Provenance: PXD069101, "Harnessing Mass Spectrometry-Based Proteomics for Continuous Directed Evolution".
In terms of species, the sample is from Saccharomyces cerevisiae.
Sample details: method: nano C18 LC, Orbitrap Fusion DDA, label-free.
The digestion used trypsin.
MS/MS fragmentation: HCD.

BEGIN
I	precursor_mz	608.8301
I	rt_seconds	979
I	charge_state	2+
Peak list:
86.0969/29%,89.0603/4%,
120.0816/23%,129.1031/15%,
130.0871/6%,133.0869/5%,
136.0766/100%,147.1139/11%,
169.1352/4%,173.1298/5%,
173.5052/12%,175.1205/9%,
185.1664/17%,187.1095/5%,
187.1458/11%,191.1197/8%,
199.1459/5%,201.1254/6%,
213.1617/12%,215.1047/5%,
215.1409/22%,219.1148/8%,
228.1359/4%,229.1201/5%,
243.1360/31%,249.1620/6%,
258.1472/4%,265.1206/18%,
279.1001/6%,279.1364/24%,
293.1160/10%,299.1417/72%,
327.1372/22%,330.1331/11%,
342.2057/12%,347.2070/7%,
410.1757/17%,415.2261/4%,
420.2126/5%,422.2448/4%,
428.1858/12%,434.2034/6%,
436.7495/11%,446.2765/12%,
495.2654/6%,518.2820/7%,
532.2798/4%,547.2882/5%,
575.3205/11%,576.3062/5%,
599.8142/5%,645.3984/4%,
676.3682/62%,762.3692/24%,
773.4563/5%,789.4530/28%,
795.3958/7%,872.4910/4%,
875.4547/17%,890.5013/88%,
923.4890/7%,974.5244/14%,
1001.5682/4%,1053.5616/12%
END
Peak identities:
y1 +K	147.1139
y4 +TGD	420.2126
y6 +GV	576.3062
y8 +GE	762.3692
y9 +L	875.4547
y10 +V	974.5244
b2 +LE	243.1360
b3 +V	342.2057
y1-H2O	129.1031
y1-NH3	130.0871
a2	215.1409
immonium L/I	86.0969
ID: LEVLGEGVTGDK
Conf.: very high
Other candidates: none close
Modified residues: none | Elemental formula: C52H89N13O20 | Calculated monoisotopic mass: 1215.6347 Da | Cleavages seen: 6 of 11 | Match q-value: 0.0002 | From protein: Thiol-specific monooxygenase (FMO1, P38866) | Protein positions: 280-291 | Precursor neutral mass: 1215.646 Da | Order not fixed by the main ion series: L1-E2, G5-E6, G7-V8, T9-D11